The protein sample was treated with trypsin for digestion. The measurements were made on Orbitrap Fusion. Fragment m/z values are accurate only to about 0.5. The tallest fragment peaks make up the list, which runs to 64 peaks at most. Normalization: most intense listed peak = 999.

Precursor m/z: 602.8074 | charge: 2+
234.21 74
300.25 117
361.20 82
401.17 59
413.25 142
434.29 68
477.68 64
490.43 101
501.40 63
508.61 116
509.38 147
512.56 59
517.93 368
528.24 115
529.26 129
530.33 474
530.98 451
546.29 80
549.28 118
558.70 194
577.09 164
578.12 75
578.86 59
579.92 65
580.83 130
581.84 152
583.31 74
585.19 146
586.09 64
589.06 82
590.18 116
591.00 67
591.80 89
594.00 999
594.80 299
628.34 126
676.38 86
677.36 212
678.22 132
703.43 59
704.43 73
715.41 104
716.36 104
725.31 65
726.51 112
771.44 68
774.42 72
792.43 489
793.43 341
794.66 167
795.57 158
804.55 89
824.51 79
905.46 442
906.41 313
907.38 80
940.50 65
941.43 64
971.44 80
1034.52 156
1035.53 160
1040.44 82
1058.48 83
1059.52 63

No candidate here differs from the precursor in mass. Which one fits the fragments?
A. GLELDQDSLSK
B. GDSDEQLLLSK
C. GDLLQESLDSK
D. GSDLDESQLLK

GLELDQDSLSK, option A.

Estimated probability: 99%
Peak assignments: 234.21 -> y(2), 434.29 -> y(4), 549.28 -> y(5), 677.36 -> y(6), 792.43 -> y(7), 905.46 -> y(8), 1034.52 -> y(9), 517.93 -> y(9)++, 300.25 -> b(3), 413.25 -> b(4), 528.24 -> b(5), 771.44 -> b(7), 971.44 -> b(9), 1058.48 -> b(10), 774.42 -> y(7)-H2O, 1040.44 -> b(10)-H2O, 628.34 -> a(6), 594.00 -> p-H2O++, 906.41 -> y(8) isotope, 1059.52 -> b(10) isotope